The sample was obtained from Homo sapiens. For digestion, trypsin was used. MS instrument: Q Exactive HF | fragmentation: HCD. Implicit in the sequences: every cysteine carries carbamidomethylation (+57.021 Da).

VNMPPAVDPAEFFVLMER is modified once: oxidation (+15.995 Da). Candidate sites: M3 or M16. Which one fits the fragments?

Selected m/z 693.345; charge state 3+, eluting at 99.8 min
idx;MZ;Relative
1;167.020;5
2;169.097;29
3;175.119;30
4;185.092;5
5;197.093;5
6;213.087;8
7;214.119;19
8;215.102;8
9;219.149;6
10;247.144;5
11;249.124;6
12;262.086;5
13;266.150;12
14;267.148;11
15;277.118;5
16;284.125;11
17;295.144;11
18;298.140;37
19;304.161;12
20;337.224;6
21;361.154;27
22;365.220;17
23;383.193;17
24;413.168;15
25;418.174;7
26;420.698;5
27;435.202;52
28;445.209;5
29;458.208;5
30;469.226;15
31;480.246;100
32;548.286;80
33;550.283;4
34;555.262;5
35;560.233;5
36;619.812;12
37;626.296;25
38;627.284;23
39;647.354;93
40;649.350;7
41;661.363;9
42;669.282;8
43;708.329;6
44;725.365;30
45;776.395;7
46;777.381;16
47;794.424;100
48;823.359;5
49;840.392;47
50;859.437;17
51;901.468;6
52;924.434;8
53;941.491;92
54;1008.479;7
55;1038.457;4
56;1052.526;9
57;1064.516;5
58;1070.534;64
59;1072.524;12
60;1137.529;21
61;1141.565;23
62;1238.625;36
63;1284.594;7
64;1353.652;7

Putting the modification on M3 matches y(5)+ at 647.354, y(6)+ at 794.424 and y(7)+ at 941.491; putting it on M16 does not. The peptide is VNM[Oxidation]PPAVDPAEFFVLMER, with the modification on M3.

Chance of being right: 0.99
Peak annotations: internal PA 169.097; y(1)+ 175.119; internal DP-CO 185.092; b(2)-NH3+ 197.093; internal DP 213.087; b(2)+ 214.119; internal VD 215.102; internal FV-CO 219.149; internal FV 247.144; internal EF-CO 249.124; internal NM[Oxidation] 262.086; internal PPA 266.150; internal FF-CO 267.148; internal EF 277.118; internal DPA 284.125; internal FF 295.144; internal PAE 298.140; y(2)+ 304.161; b(3)+ 361.154; internal PPAV 365.220; internal PAVD 383.193; internal DPAE 413.168; y(3)-NH3+ 418.174; y(3)+ 435.202; internal PAEF 445.209; b(4)+ 458.208; internal PPAVD 480.246; y(4)+ 548.286; b(5)+ 555.262; y(10)++ 619.812; b(6)+ 626.296; y(5)+ 647.354; b(7)-CH4SO+ 661.363; b(7)+ 725.365; b(8)-CH4SO+ 776.395; y(6)+ 794.424; b(8)-NH3+ 823.359; b(8)+ 840.392; y(15)++ 859.437; y(16)-NH3++ 924.434; y(7)+ 941.491; b(10)+ 1008.479; y(8)-H2O+ 1052.526; y(8)+ 1070.534; b(11)+ 1137.529; y(9)+ 1141.565; y(10)+ 1238.625; b(12)+ 1284.594; y(11)+ 1353.652